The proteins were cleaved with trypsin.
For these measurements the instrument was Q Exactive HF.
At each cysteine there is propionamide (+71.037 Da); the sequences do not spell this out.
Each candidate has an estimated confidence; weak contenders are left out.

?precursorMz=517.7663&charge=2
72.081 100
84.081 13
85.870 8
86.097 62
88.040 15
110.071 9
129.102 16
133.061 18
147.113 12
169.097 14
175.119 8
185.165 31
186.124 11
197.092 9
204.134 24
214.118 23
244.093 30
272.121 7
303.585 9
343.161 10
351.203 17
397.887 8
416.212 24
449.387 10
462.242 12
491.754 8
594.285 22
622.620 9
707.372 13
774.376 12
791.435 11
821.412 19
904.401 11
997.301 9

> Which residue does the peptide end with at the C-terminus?
Lysine (K)

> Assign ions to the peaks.
72.081 imm. V | 84.081 imm. K-NH3 | 86.097 imm. L/I | 88.040 imm. D | 129.102 y(1)-H2O | 147.113 y(1) | 186.124 a(2) | 197.092 b(2)-NH3 | 204.134 y(2) | 214.118 b(2) | 244.093 internal-DQ | 343.161 internal-NLD | 351.203 y(3) | 594.285 y(5) | 707.372 y(6) | 821.412 y(7)

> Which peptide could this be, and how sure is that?
#1 VNNLDQFGK - 99%

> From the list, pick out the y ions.
y1, y2, y3, y5, y6 and y7.

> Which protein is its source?
Gastrokine-1 (GKN1, Q6SJV6), residues 128 to 136.

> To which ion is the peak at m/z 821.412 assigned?
Peak m/z 821.412 -> y(7): the last 7 residues (NLDQFGK), charge 1+.